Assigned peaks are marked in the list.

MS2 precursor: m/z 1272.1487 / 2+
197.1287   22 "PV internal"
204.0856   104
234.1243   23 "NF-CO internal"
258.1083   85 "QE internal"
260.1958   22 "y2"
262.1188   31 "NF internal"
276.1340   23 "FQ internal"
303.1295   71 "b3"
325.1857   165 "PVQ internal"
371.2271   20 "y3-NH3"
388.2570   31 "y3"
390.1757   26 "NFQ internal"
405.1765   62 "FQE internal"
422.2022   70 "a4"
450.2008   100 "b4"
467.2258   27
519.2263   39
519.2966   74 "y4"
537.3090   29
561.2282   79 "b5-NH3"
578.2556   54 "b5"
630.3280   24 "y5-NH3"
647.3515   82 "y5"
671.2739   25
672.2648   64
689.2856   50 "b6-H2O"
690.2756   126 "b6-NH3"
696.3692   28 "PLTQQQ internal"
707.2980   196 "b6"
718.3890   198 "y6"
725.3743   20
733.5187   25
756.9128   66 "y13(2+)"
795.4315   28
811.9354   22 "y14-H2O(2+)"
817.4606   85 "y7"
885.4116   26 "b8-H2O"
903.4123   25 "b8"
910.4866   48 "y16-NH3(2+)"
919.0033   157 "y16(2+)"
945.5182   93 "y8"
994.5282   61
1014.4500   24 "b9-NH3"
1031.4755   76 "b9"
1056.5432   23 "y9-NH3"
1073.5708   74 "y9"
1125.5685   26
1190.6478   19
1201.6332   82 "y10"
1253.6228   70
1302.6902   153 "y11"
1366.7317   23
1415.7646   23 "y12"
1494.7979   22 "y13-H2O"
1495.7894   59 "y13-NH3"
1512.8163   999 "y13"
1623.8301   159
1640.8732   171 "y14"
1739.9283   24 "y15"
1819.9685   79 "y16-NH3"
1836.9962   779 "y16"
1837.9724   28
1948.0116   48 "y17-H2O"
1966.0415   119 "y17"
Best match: STNFQEPVQPLTQQQVAQMQLK [0.99]
Modifications: none
Protein: Spermidine synthase (SRM, P19623)
Location: 256-277
Precursor neutral mass: 2542.283 Da

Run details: Taxonomy: Homo sapiens. Recorded for this sample: strain: HCA2-hTert; material: primary fibroblasts; genotype: ATG7 knockout; treatment: heavy SILAC labeling (13C6 Arg, 13C6 Lys); time: 2 days of labeling; medium: SILAC MEM with 15% dialyzed FBS; setting: confluent quiescent culture. Tandem mass spectra were obtained by HCD.